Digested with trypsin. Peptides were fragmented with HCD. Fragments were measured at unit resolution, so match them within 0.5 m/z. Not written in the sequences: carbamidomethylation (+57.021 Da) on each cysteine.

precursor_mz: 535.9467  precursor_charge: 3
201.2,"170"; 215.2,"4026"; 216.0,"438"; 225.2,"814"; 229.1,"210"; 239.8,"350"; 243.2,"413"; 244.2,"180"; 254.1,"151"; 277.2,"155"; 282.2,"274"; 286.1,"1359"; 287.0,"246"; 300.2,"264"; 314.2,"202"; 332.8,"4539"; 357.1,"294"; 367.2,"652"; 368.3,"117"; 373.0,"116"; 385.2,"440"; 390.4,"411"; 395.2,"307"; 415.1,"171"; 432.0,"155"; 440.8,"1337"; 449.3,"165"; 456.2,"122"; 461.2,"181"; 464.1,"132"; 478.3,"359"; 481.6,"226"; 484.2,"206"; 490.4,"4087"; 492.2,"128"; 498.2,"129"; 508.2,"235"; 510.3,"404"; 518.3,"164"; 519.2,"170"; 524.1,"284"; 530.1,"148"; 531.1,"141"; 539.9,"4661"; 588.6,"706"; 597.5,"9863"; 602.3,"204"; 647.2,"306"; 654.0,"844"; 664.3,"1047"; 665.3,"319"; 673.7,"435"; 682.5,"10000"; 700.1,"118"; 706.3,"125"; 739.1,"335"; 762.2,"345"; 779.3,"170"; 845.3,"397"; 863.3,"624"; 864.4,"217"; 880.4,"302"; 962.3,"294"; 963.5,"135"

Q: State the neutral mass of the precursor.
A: Neutral mass = 3 × (m/z − 1.00728) = 1604.818 Da.

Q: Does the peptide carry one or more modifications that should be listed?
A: The answer is no.

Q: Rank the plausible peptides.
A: EIGLDVVTDGEFRR
Posterior probability: 0.99
Alternatives: nothing close

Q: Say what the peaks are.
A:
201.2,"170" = unassigned; 215.2,"4026" = a2; 216.0,"438" = unassigned; 225.2,"814" = b2-H2O; 229.1,"210" = unassigned; 239.8,"350" = unassigned; 243.2,"413" = b2; 244.2,"180" = unassigned; 254.1,"151" = unassigned; 277.2,"155" = unassigned; 282.2,"274" = b3-H2O; 286.1,"1359" = unassigned; 287.0,"246" = unassigned; 300.2,"264" = b3; 314.2,"202" = unassigned; 332.8,"4539" = y5(2+); 357.1,"294" = unassigned; 367.2,"652" = unassigned; 368.3,"117" = unassigned; 373.0,"116" = unassigned; 385.2,"440" = unassigned; 390.4,"411" = y6(2+); 395.2,"307" = b4-H2O; 415.1,"171" = unassigned; 432.0,"155" = unassigned; 440.8,"1337" = y7(2+); 449.3,"165" = unassigned; 456.2,"122" = unassigned; 461.2,"181" = unassigned; 464.1,"132" = unassigned; 478.3,"359" = y3; 481.6,"226" = unassigned; 484.2,"206" = unassigned; 490.4,"4087" = y8(2+); 492.2,"128" = unassigned; 498.2,"129" = unassigned; 508.2,"235" = unassigned; 510.3,"404" = b5-H2O; 518.3,"164" = unassigned; 519.2,"170" = unassigned; 524.1,"284" = unassigned; 530.1,"148" = unassigned; 531.1,"141" = unassigned; 539.9,"4661" = y9(2+); 588.6,"706" = unassigned; 597.5,"9863" = y10(2+); 602.3,"204" = unassigned; 647.2,"306" = unassigned; 654.0,"844" = y11(2+); 664.3,"1047" = y5; 665.3,"319" = y5 M+1; 673.7,"435" = unassigned; 682.5,"10000" = y12(2+); 700.1,"118" = unassigned; 706.3,"125" = unassigned; 739.1,"335" = y13(2+); 762.2,"345" = unassigned; 779.3,"170" = unassigned; 845.3,"397" = unassigned; 863.3,"624" = unassigned; 864.4,"217" = unassigned; 880.4,"302" = y7; 962.3,"294" = unassigned; 963.5,"135" = unassigned

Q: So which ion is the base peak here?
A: At m/z 682.5 the ion is y12(2+), which denotes the last 12 residues (GLDVVTDGEFRR), charge 2+.

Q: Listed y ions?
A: y3, y5, y6, y7, y8, y9, y10, y11, y12 and y13.